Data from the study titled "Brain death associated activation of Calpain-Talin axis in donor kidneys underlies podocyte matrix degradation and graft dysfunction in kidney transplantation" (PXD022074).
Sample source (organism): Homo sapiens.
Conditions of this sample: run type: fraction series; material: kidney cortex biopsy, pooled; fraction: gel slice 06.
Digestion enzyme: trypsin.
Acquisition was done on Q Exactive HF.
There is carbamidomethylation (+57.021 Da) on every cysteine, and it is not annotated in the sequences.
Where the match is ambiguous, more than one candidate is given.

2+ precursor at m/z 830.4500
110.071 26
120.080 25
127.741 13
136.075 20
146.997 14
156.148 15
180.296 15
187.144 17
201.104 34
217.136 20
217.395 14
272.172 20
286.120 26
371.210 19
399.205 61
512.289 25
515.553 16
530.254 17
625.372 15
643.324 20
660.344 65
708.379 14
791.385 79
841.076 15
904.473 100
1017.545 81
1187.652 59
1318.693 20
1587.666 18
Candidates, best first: {"MLPMGLIIMPGMISR": "90%"}
Modified residues: none | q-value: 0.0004 | Protein: Sodium/mannose cotransporter SLC5A10 (SLC5A10, A0PJK1) | Position in protein: 309-323 | Precursor neutral mass: 1658.885 Da
Interpreted peaks:
217.136  a2
286.120  int. PMG
399.205  int. LPMG
512.289  int. PMGLI
625.372  int. PMGLII
643.324  b6
660.344  y6
708.379  y13++
791.385  y7
904.473  y8
1017.545  y9
1187.652  y11
1318.693  y12